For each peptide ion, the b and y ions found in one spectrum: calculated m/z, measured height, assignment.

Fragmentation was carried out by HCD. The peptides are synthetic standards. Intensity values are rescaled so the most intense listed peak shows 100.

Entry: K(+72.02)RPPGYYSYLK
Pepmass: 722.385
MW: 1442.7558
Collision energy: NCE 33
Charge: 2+
m/z	rel_int	Ion
147.113	85	y1
260.197	49	y2
357.224	43	b2
386.211	8	b6++
423.260	19	y3
467.743	10	b7++
510.292	13	y4
511.259	40	b8++
544.277	11	y9++
592.790	13	b9++
608.351	13	b5
622.327	6	y10++
649.332	6	b10++
673.356	5	y5
771.415	46	b6
934.478	32	b7
990.493	7	y8
1021.510	84	b8
1087.546	56	y9
1184.573	100	b9
1297.658	46	b10

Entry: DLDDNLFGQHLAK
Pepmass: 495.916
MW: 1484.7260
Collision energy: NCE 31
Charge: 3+
m/z	rel_int	Ion
147.113	100	y1
218.150	23	y2
229.118	45	b2
327.190	12	y6++
331.234	10	y3
344.145	7	b3
400.724	8	y7++
457.266	11	y8++
468.293	21	y4
514.288	9	y9++
571.801	5	y10++
573.215	3	b5
596.352	6	y5
629.315	17	y11++
653.373	53	y6
685.857	1	y12++
800.441	65	y7
913.525	5	y8
1027.568	2	y9

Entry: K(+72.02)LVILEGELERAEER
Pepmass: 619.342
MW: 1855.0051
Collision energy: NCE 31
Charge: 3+
m/z	rel_int	Ion
175.119	17	y1
304.162	19	y2
314.207	31	b2
330.675	1	y5++
413.276	31	b3
451.738	3	y7++
504.241	2	y4
526.360	3	b4
534.321	3	b9++
544.770	15	y9++
609.291	17	y10++
660.342	2	y5
665.833	50	y11++
722.376	77	y12++
771.910	100	y13++
828.452	36	y14++
1088.533	1	y9
1330.660	2	y11

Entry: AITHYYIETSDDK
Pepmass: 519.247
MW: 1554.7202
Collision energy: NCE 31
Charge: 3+
m/z	rel_int	Ion
147.113	39	y1
185.128	21	b2
189.087	7	y3++
212.121	1	b4++
232.603	1	y4++
262.140	78	y2
283.127	3	y5++
293.653	1	b5++
347.648	1	y6++
375.184	1	b6++
377.167	27	y3
404.190	3	y7++
423.235	12	b4
464.199	44	y4
496.248	1	b8++
546.772	1	b9++
565.246	100	y5
567.253	5	y9++
586.298	38	b5
635.783	2	y10++
686.307	15	y11++
694.289	61	y6
749.362	74	b6
807.373	19	y7
862.446	17	b7
970.436	10	y8
991.488	4	b8
1133.500	22	y9
1270.559	1	y10

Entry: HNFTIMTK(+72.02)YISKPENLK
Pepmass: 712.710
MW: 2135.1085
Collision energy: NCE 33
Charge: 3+
m/z	rel_int	Ion
147.113	57	y1
252.109	42	b2
260.197	10	y2
374.240	13	y3
399.178	12	b3
500.225	16	b4
600.335	100	y5
613.309	33	b5
728.430	22	y6
744.350	29	b6
762.411	22	y12++
815.462	92	y7
817.424	18	b13++
845.397	24	b7
869.476	12	y14++
928.546	42	y8
943.011	13	y15++
1045.514	46	b8
1091.609	60	y9
1208.577	18	b9
1291.726	15	y10
1392.773	11	y11
1523.814	13	y12

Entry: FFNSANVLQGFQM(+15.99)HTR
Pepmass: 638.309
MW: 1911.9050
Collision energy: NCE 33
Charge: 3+
m/z	rel_int	Ion
175.119	49	y1
276.167	33	y2
295.144	41	b2
409.187	9	b3
413.226	16	y3
418.198	4	y6++
446.708	11	y7++
510.738	8	y8++
560.261	15	y4
567.280	20	y9++
616.814	12	y10++
673.835	11	y11++
688.320	22	y5
709.354	8	y12++
752.870	10	y13++
780.367	7	b7
809.891	20	y14++
835.388	29	y6
883.426	5	y15++
892.409	100	y7
1020.468	84	y8
1133.552	70	y9
1232.620	10	y10
1346.663	9	y11